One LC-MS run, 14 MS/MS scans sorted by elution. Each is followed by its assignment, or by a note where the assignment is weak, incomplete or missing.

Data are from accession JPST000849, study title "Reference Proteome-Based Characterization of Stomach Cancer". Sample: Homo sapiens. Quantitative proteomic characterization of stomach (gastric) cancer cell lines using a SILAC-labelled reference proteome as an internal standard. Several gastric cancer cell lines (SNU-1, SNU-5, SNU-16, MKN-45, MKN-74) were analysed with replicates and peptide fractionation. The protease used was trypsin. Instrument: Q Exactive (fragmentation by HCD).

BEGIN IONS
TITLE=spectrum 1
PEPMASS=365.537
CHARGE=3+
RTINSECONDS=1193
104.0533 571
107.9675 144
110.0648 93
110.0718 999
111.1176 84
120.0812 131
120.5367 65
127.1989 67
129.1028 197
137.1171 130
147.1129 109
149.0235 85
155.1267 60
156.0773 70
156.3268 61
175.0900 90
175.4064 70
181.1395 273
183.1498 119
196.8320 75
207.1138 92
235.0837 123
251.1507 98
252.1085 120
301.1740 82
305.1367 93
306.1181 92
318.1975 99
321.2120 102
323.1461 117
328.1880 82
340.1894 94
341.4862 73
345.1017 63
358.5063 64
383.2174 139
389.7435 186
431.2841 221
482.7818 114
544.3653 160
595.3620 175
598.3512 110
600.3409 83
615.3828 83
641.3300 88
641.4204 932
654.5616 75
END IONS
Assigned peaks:
| m/z | ion |
|---|---|
| 181.1395 | y1 |
| 318.1975 | y2 |
| 431.2841 | y3 |
| 544.3653 | y4 |
| 641.4204 | y5 |
| 321.2120 | y5 2+ |
| 389.7435 | y6 2+ |
| 301.1740 | y2-NH3 |
| 175.0900 | a2 |
| 251.1507 | int LH |
| 252.1085 | int NH |
| 323.1461 | int ANH |
| 104.0533 | immonium M |
| 110.0718 | immonium H |
Sequence: MANHPLLHR[Label:13C(6)] (firm, 99%)

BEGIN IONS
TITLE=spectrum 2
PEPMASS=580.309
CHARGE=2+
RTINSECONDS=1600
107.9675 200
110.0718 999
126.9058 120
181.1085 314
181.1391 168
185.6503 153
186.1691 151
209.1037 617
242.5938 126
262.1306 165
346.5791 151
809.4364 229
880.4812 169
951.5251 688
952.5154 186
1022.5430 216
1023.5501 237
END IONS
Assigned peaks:
| m/z | ion |
|---|---|
| 181.1391 | y1 |
| 809.4364 | y8 |
| 880.4812 | y9 |
| 951.5251 | y10 |
| 1022.5430 | y11 |
| 209.1037 | b2 |
| 262.1306 | b3-H2O |
| 181.1085 | a2 |
| 110.0718 | immonium H |
| 1023.5501 | y11 iso1 |
Sequence: HAAAALAAMNGR[Label:13C(6)] (good, 90%)

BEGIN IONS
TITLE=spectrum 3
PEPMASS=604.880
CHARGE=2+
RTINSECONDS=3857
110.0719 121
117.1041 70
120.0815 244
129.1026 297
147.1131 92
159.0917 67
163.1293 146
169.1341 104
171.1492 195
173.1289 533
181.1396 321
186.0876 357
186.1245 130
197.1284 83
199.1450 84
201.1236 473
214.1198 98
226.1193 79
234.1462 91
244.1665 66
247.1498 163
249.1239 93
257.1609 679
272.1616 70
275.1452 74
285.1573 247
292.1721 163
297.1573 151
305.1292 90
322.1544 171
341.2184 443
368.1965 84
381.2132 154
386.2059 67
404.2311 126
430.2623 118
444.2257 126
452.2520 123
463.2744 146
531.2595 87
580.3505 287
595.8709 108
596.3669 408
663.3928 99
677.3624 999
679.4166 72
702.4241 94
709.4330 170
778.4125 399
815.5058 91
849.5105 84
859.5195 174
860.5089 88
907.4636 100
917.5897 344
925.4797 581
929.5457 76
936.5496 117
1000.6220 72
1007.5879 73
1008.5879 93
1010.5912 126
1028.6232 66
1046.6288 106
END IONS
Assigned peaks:
| m/z | ion |
|---|---|
| 181.1396 | y1 |
| 917.5897 | y8 |
| 1046.6288 | y9 |
| 292.1721 | b2 |
| 702.4241 | b6 |
| 815.5058 | b7 |
| 929.5457 | b8 |
| 1028.6232 | b9 |
| 163.1293 | y1-H2O |
| 275.1452 | b2-NH3 |
| 1000.6220 | a9 |
| 595.8709 | prec-H2O 2+ |
| 596.3669 | prec-NH3 2+ |
Sequence: R[Label:13C(6)]EPLSLINVR[Label:13C(6)] (fair, 80%); alternatively anything else (speculative, 20%)

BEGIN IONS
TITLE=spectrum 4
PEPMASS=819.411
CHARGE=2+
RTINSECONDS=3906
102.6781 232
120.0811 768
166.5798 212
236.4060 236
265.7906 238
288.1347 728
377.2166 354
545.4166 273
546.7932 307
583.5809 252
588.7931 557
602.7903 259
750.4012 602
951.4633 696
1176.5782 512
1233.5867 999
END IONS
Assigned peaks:
| m/z | ion |
|---|---|
| 750.4012 | y6 |
| 951.4633 | y9 |
| 1176.5782 | y11 |
| 588.7931 | y11 2+ |
| 1233.5867 | y12 |
| 288.1347 | b3-H2O |
| 120.0811 | immonium F |
Sequence: GTFVGPQGGSPWAQSR[Label:13C(6)] (good, 90%)

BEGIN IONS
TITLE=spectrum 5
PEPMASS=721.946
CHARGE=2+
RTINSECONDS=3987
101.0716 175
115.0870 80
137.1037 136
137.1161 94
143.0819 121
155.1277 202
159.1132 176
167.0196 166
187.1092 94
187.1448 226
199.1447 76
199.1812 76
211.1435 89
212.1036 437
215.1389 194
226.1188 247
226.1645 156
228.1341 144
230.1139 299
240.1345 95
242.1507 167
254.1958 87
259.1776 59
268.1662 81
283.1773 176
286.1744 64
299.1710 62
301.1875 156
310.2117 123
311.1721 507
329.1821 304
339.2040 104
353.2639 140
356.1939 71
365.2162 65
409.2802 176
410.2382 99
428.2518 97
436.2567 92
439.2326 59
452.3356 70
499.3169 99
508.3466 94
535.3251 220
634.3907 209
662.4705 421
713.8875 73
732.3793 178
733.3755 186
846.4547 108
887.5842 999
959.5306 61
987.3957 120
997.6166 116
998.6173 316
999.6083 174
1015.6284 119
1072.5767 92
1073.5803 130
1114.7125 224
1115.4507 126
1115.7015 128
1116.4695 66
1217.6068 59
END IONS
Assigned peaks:
| m/z | ion |
|---|---|
| 155.1277 | y1 |
| 254.1958 | y2 |
| 353.2639 | y3 |
| 452.3356 | y4 |
| 662.4705 | y6 |
| 887.5842 | y8 |
| 1114.7125 | y10 |
| 143.0819 | b2 |
| 230.1139 | b3 |
| 329.1821 | b4 |
| 428.2518 | b5 |
| 137.1161 | y1-H2O |
| 998.6173 | y9-NH3 |
| 212.1036 | b3-H2O |
| 311.1721 | b4-H2O |
| 410.2382 | b5-H2O |
| 115.0870 | a2 |
| 301.1875 | a4 |
| 159.1132 | int SV-CO |
| 187.1092 | int SV |
| 199.1447 | int VV |
| 211.1435 | int PL |
| 226.1188 | int QP |
| 228.1341 | int VQ |
| 268.1662 | int SVV-H2O |
| 286.1744 | int SVV |
| 310.2117 | int PLV |
| 339.2040 | int QPL |
| 409.2802 | int PLVV |
| 436.2567 | int PQPL |
| 508.3466 | int PLVVV |
| 535.3251 | int PQPLV |
| 634.3907 | int PQPLVV |
| 101.0716 | immonium Q |
Sequence: AASVVQPQPLVVVK[Label:13C(6)15N(2)] (firm, 99%)

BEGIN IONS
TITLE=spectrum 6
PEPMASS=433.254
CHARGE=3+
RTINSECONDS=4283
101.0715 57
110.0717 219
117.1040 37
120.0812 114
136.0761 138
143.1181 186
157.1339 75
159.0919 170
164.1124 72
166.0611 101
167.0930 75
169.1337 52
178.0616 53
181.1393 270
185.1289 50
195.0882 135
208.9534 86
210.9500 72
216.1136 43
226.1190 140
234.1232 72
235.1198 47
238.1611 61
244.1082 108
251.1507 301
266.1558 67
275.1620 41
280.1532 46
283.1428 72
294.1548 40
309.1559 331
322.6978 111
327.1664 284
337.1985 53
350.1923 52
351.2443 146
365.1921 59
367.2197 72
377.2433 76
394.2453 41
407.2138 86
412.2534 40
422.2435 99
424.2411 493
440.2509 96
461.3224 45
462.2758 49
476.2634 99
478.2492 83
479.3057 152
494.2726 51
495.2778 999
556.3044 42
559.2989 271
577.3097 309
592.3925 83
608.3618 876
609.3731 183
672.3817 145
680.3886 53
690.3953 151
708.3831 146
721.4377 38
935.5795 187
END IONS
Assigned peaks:
| m/z | ion |
|---|---|
| 181.1393 | y1 |
| 367.2197 | y2 |
| 424.2411 | y3 |
| 495.2778 | y4 |
| 608.3618 | y5 |
| 251.1507 | b2 |
| 476.2634 | b4 |
| 577.3097 | b5 |
| 690.3953 | b6 |
| 164.1124 | y1-NH3 |
| 350.1923 | y2-NH3 |
| 407.2138 | y3-NH3 |
| 478.2492 | y4-NH3 |
| 559.2989 | b5-H2O |
| 280.1532 | b5-H2O 2+ |
| 672.3817 | b6-H2O |
| 157.1339 | int IA-CO |
| 185.1289 | int IA |
| 216.1136 | int GW-CO |
| 226.1190 | int PQ |
| 235.1198 | int HP |
| 244.1082 | int GW |
| 309.1559 | int PQT-H2O |
| 327.1664 | int PQT |
| 440.2509 | int PQTI |
| 101.0715 | immonium Q |
| 110.0717 | immonium H |
| 159.0919 | immonium W |
Sequence: IHPQTIIAGWR[Label:13C(6)] (firm, 99%)

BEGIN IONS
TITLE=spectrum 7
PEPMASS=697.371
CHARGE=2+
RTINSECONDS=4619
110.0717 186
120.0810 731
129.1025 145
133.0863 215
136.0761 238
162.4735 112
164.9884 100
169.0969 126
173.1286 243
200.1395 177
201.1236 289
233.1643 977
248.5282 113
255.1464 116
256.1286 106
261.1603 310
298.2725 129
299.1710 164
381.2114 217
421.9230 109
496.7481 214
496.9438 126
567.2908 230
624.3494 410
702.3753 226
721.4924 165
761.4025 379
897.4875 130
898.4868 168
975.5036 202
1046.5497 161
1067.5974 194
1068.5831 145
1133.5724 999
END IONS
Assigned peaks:
| m/z | ion |
|---|---|
| 624.3494 | y5 |
| 761.4025 | y6 |
| 381.2114 | y6 2+ |
| 975.5036 | y8 |
| 1046.5497 | y9 |
| 1133.5724 | y10 |
| 567.2908 | y10 2+ |
| 261.1603 | b2 |
| 233.1643 | a2 |
| 173.1286 | int IS-CO |
| 201.1236 | int IS |
| 110.0717 | immonium H |
| 120.0810 | immonium F |
Sequence: FISADVHGIWSR[Label:13C(6)] (fair, 80%); alternatively anything else (speculative, 20%)

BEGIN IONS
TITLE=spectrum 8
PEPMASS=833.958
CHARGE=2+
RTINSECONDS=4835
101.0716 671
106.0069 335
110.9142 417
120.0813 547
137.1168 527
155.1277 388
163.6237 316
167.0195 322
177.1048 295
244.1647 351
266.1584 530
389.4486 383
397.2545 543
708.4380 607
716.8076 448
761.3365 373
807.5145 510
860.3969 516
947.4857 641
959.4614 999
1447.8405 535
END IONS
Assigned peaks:
| m/z | ion |
|---|---|
| 155.1277 | y1 |
| 397.2545 | y3 |
| 708.4380 | y6 |
| 807.5145 | y7 |
| 761.3365 | b7 |
| 860.3969 | b8 |
| 959.4614 | b9 |
| 137.1168 | y1-H2O |
| 266.1584 | y2-H2O |
| 177.1048 | a2 |
| 101.0716 | immonium Q |
| 120.0813 | immonium F |
Sequence: FGQYAGHVVPTILEK[Label:13C(6)15N(2)] (good, 90%)

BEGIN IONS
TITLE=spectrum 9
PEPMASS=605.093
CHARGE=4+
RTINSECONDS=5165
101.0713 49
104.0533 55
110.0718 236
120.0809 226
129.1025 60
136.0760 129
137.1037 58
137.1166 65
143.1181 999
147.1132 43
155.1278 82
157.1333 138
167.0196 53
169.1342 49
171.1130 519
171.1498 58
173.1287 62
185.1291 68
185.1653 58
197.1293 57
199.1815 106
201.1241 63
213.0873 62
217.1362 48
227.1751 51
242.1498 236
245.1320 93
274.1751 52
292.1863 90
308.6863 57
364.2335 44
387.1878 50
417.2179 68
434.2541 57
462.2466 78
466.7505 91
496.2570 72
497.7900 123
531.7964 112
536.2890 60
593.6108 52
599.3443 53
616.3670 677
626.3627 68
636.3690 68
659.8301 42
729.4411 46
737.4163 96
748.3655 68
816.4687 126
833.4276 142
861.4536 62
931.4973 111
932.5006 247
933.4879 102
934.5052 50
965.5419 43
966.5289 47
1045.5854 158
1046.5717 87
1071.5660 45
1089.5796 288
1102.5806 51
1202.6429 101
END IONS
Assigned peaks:
| m/z | ion |
|---|---|
| 155.1278 | y1 |
| 292.1863 | y2 |
| 616.3670 | y5 |
| 308.6863 | y5 2+ |
| 729.4411 | y6 |
| 816.4687 | y7 |
| 931.4973 | y8 |
| 1089.5796 | y10 |
| 1202.6429 | y11 |
| 171.1130 | b2 |
| 242.1498 | b3 |
| 1102.5806 | b11 |
| 137.1166 | y1-H2O |
| 274.1751 | y2-H2O |
| 599.3443 | y5-NH3 |
| 1071.5660 | y10-H2O |
| 536.2890 | y10-H2O 2+ |
| 143.1181 | a2 |
| 157.1333 | int LA-CO |
| 173.1287 | int SI-CO |
| 185.1291 | int LA |
| 199.1815 | int LI-CO |
| 201.1241 | int SI |
| 227.1751 | int LI |
| 387.1878 | int IGTD |
| 462.2466 | int PNLH |
| 101.0713 | immonium Q |
| 110.0718 | immonium H |
Sequence: GLAIQHPGTQVLIGTDSIPNLHK[Label:13C(6)15N(2)] (firm, 99%)

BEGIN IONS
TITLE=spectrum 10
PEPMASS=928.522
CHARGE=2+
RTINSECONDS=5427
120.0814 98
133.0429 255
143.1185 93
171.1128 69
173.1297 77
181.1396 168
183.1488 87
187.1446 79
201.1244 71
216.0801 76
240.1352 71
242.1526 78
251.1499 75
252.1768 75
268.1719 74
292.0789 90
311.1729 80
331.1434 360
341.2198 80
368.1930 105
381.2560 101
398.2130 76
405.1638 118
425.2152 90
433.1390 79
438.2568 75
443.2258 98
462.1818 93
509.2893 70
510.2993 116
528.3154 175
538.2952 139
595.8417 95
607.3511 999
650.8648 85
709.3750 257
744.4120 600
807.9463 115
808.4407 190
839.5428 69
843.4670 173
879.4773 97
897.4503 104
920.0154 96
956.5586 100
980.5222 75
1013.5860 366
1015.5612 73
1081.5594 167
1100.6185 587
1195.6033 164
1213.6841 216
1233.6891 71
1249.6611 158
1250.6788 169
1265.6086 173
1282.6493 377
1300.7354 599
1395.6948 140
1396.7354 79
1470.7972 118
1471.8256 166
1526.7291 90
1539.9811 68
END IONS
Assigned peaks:
| m/z | ion |
|---|---|
| 181.1396 | y1 |
| 268.1719 | y2 |
| 381.2560 | y3 |
| 510.2993 | y4 |
| 607.3511 | y5 |
| 744.4120 | y6 |
| 956.5586 | y8 |
| 1013.5860 | y9 |
| 1100.6185 | y10 |
| 1300.7354 | y12 |
| 650.8648 | y12 2+ |
| 807.9463 | y16 2+ |
| 242.1526 | b3 |
| 443.2258 | b6 |
| 843.4670 | b10 |
| 368.1930 | b5-H2O |
| 425.2152 | b6-H2O |
| 538.2952 | b7-H2O |
| 920.0154 | prec-NH3 2+ |
| 143.1185 | int GL-CO |
| 171.1128 | int GL |
| 173.1297 | int LS-CO |
| 201.1244 | int LS |
| 808.4407 | y16 2+ iso1 |
Sequence: AGLGSGLSLSGLVHPELSR[Label:13C(6)] (firm, 99%)

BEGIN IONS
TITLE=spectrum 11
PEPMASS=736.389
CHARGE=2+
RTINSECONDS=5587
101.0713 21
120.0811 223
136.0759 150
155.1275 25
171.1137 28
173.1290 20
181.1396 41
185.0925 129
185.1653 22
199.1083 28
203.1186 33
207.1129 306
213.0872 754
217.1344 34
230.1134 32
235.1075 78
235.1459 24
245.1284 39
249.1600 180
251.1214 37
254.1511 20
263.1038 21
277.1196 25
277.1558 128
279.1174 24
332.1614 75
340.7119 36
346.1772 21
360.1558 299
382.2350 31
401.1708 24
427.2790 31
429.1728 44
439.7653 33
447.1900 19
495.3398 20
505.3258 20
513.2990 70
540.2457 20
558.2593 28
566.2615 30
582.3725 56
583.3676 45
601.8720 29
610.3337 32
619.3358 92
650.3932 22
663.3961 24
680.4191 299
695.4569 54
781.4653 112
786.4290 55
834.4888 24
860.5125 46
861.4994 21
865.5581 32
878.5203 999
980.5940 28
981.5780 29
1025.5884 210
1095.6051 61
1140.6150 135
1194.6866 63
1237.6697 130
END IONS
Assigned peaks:
| m/z | ion |
|---|---|
| 181.1396 | y1 |
| 427.2790 | y3 |
| 583.3676 | y5 |
| 680.4191 | y6 |
| 340.7119 | y6 2+ |
| 781.4653 | y7 |
| 878.5203 | y8 |
| 439.7653 | y8 2+ |
| 1025.5884 | y9 |
| 513.2990 | y9 2+ |
| 1140.6150 | y10 |
| 1237.6697 | y11 |
| 619.3358 | y11 2+ |
| 235.1075 | b2 |
| 332.1614 | b3 |
| 447.1900 | b4 |
| 663.3961 | y6-NH3 |
| 382.2350 | y7-H2O 2+ |
| 860.5125 | y8-H2O |
| 861.4994 | y8-NH3 |
| 610.3337 | y11-H2O 2+ |
| 429.1728 | b4-H2O |
| 207.1129 | a2 |
| 171.1137 | int PT-CO |
| 185.0925 | int PD-CO |
| 199.1083 | int PT |
| 213.0872 | int PD |
| 217.1344 | int FP-CO |
| 245.1284 | int FP |
| 254.1511 | int PGV |
| 263.1038 | int DF |
| 346.1772 | int FPT |
| 360.1558 | int FPD |
| 558.2593 | int PDFPT |
| 120.0811 | immonium F |
Sequence: SFPDFPTPGVVFR[Label:13C(6)] (firm, 99%)

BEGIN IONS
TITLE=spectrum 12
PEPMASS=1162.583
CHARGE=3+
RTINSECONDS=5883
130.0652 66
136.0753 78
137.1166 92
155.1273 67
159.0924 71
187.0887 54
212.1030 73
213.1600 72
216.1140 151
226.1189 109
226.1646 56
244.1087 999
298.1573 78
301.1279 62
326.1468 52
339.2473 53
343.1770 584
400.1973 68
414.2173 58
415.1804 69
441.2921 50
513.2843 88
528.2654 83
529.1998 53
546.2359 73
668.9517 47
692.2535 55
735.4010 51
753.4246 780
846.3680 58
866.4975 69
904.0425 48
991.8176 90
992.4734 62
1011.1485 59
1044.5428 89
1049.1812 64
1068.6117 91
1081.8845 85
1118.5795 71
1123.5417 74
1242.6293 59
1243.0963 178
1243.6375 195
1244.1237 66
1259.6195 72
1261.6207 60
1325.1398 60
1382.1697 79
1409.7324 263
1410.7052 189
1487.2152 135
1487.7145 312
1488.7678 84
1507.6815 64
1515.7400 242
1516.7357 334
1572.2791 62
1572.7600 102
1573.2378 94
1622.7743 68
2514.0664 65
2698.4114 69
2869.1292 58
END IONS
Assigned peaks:
| m/z | ion |
|---|---|
| 155.1273 | y1 |
| 226.1646 | y2 |
| 339.2473 | y3 |
| 753.4246 | y7 |
| 1068.6117 | y10 |
| 1409.7324 | y13 |
| 1044.5428 | y19 2+ |
| 1487.2152 | y26 2+ |
| 1515.7400 | y27 2+ |
| 1572.2791 | y28 2+ |
| 244.1087 | b2 |
| 343.1770 | b3 |
| 513.2843 | b5 |
| 137.1166 | y1-H2O |
| 216.1140 | a2 |
| 212.1030 | int PN |
| 213.1600 | int VL |
| 326.1468 | int PNN |
| 415.1804 | int PSTE |
| 528.2654 | int PSTEL |
| 136.0753 | immonium Y |
| 159.0924 | immonium W |
| 1487.7145 | y26 2+ iso1 |
Sequence: GWVLGPNNYYSFASQQQK[Label:13C(6)15N(2)]PEDTTIPSTELAK[Label:13C(6)15N(2)] (good, 90%)

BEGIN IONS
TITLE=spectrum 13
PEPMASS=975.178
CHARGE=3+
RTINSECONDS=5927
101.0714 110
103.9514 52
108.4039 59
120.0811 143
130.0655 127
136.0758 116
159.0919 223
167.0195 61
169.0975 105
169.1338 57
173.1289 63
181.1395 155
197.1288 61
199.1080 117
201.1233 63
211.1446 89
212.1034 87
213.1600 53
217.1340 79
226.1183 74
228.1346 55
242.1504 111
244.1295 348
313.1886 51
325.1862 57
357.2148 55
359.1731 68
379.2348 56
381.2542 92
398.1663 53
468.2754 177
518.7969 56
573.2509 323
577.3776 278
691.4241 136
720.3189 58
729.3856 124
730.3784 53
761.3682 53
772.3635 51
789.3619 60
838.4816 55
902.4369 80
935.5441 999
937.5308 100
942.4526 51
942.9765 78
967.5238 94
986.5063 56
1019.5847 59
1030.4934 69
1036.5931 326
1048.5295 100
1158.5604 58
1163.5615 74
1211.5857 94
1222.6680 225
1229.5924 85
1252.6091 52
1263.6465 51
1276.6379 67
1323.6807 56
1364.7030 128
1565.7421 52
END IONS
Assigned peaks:
| m/z | ion |
|---|---|
| 181.1395 | y1 |
| 381.2542 | y3 |
| 577.3776 | y5 |
| 691.4241 | y6 |
| 838.4816 | y7 |
| 935.5441 | y8 |
| 468.2754 | y8 2+ |
| 1036.5931 | y9 |
| 518.7969 | y9 2+ |
| 1222.6680 | y10 |
| 244.1295 | b3 |
| 357.2148 | b4 |
| 789.3619 | b8 |
| 902.4369 | b9 |
| 1030.4934 | b10 |
| 1158.5604 | b11 |
| 1229.5924 | b12 |
| 226.1183 | b3-H2O |
| 1211.5857 | b12-H2O |
| 761.3682 | a8 |
| 169.1338 | int PV-CO |
| 173.1289 | int IS-CO |
| 197.1288 | int PV |
| 199.1080 | int TP |
| 201.1233 | int IS |
| 212.1034 | int NP |
| 213.1600 | int VI |
| 242.1504 | int LQ |
| 313.1886 | int QAL |
| 359.1731 | int PFN |
| 101.0714 | immonium Q |
| 120.0811 | immonium F |
| 159.0919 | immonium W |
Sequence: SGVISDTELQQALSNGTWTPFNPVTVR[Label:13C(6)] (good, 90%)

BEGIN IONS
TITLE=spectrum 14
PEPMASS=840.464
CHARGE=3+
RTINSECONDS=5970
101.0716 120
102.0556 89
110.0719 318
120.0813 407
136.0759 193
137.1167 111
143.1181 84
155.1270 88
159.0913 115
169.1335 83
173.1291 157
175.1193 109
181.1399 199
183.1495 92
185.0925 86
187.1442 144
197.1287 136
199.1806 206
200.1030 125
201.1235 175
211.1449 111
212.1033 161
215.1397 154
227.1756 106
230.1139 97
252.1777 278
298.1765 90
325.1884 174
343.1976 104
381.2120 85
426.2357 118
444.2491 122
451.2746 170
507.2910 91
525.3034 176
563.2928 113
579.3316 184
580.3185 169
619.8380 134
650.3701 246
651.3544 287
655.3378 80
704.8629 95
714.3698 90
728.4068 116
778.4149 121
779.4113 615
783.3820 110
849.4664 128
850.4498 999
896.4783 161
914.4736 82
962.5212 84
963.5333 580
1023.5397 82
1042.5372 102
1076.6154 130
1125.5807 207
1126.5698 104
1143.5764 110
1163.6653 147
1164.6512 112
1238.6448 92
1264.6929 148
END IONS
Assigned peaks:
| m/z | ion |
|---|---|
| 181.1399 | y1 |
| 252.1777 | y2 |
| 451.2746 | y4 |
| 579.3316 | y5 |
| 650.3701 | y6 |
| 778.4149 | y7 |
| 849.4664 | y8 |
| 230.1139 | b3 |
| 343.1976 | b4 |
| 444.2491 | b5 |
| 914.4736 | b9 |
| 1042.5372 | b11 |
| 1143.5764 | b12 |
| 212.1033 | b3-H2O |
| 325.1884 | b4-H2O |
| 426.2357 | b5-H2O |
| 525.3034 | b6-H2O |
| 783.3820 | b8-H2O |
| 896.4783 | b9-H2O |
| 1125.5807 | b12-H2O |
| 1238.6448 | b13-H2O |
| 101.0716 | a2 |
| 102.0556 | immonium E |
Sequence: AGTLTVEELGATLTSLLAQAQAQAR[Label:13C(6)] (firm, 99%)